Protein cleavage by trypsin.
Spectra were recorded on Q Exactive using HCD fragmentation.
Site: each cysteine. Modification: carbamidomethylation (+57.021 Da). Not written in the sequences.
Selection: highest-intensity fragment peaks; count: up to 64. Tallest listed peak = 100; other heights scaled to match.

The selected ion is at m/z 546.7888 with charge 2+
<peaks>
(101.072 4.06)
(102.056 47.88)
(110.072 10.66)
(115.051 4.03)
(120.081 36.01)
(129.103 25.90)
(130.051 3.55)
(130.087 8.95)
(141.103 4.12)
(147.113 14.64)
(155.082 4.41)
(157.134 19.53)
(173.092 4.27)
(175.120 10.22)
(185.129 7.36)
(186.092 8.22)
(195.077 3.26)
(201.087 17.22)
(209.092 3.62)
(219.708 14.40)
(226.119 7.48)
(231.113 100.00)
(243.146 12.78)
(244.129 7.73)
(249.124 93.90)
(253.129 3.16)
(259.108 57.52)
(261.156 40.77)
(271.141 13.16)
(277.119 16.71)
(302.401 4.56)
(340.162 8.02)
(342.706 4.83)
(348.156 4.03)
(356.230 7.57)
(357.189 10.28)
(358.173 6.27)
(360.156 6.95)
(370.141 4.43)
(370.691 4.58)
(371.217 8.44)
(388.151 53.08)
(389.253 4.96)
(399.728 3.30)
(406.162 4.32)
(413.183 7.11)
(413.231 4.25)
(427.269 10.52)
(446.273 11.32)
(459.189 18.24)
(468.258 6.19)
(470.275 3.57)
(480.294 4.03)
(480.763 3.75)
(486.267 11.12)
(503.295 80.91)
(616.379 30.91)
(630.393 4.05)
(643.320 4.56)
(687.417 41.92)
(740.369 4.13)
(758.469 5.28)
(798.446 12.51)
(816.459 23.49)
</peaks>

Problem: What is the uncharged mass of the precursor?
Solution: 1091.563 Da; that is (m/z − 1.00728) times 2.

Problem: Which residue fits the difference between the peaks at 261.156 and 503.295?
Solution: Difference 242.139, in line with lysine (K) with a diglycine remnant of ubiquitin (residue mass 242.138).

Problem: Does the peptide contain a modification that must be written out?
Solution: Yes, it is modified: a diglycine remnant of ubiquitin on K6.

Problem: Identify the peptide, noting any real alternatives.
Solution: EFEAIK[GG]NK (confidence 99%)

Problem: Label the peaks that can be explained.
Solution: 249.124 a2; 503.295 y3; 259.108 b2-H2O; 388.151 b3-H2O; 102.056 a1; 687.417 y5; 261.156 y2; 120.081 imm. F; 616.379 y4; 129.103 y1-H2O; 816.459 y6; 157.134 int. AI-CO; 459.189 b4-H2O; 201.087 int. EA; 277.119 b2; 147.113 y1; 243.146 y2-H2O; 798.446 y6-H2O; 486.267 y3-NH3; 427.269 int. AIK[GG]; 357.189 int. K[GG]N; 130.087 y1-NH3; 244.129 y2-NH3; 356.230 int. IK[GG]; 185.129 int. AI; 406.162 b3; 173.092 int. EA-CO; 348.156 int. FEA; 470.275 int. IK[GG]N; 399.728 y6-H2O^2

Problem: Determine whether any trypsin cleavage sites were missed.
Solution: None.

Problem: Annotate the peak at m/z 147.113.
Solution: mz=147.113; ion=y1; description=the last residue (K), charge 1+

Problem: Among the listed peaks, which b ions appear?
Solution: b2 and b3.